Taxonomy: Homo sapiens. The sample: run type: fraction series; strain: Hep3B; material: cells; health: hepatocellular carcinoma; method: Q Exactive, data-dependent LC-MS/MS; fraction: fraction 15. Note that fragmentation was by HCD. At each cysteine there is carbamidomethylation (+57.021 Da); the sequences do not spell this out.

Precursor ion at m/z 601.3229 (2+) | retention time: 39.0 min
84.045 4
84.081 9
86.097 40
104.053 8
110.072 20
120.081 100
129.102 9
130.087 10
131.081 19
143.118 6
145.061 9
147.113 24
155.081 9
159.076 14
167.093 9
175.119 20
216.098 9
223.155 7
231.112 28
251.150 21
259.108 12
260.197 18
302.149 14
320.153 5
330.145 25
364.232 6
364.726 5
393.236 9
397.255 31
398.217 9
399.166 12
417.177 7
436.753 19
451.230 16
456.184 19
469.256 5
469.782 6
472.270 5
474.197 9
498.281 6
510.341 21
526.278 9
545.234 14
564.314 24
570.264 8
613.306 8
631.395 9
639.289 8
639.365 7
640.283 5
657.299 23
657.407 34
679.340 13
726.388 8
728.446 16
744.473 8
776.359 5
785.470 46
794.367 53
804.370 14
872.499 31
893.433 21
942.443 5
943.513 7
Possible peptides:
  [Gln->pyro-Glu]-QFASGAFLHIK	confident
Modified residues: cyclisation to pyroglutamate on the N-terminus
Monoisotopic mass: 1200.6291 Da
Precursor mass error: +1.7 ppm
Matched intensity: 69%
Bond coverage: 9 of 10
Precursor neutral mass: 1200.631 Da
Fragment assignments:
a1	84.045
imm. K-NH3	84.081
imm. L/I	86.097
imm. H	110.072
imm. F	120.081
y1-H2O	129.102
y1-NH3	130.087
internal AS-CO	131.081
internal SG	145.061
y1	147.113
internal AS	159.076
internal ASG	216.098
internal LH-CO	223.155
a2	231.112
internal LH	251.150
b2	259.108
y2	260.197
a3	302.149
b3	330.145
internal LHI	364.232
y6(2+)	364.726
y7(2+)	393.236
y3	397.255
internal FLH	398.217
b4-H2O	399.166
b4	417.177
y8(2+)	436.753
b5-H2O	456.184
internal AFLH	469.256
y9(2+)	472.270
b5	474.197
y4	510.341
b6	545.234
y5	657.407
y6	728.446
y7	785.470
y8	872.499
b9	942.443